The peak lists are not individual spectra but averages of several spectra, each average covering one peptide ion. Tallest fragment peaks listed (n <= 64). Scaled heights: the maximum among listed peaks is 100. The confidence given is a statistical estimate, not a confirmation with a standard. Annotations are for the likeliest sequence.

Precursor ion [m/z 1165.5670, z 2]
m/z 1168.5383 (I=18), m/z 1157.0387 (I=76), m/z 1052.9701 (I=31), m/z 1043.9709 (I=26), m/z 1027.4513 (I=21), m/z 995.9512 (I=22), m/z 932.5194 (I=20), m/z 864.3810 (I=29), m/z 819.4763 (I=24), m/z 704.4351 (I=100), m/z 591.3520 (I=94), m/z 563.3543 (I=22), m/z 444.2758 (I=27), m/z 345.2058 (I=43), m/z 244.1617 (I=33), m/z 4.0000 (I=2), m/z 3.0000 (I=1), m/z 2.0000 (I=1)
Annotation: 244.16 = y2+, 345.21 = y3+, 444.28 = y4+, 563.35 = a5+, 591.35 = b5+, 704.44 = b6+, 864.38 = y7+, 932.52 = b8+, 1027.45 = y8+, 1043.97 = b17++, 1157.04 = p-NH3++
Candidate: ILNHLINNQNEYC[Carbamidomethyl]MEVTPK - strong, 90%
Calculated mass: 2329.1195 Da; Bonds covered: 8 of 18; Order taken from the database: I1-L5, Q9-E11, C13-E15, P18-K19

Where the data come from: The sample comes from Zea mays. Note that fragmentation was by CID.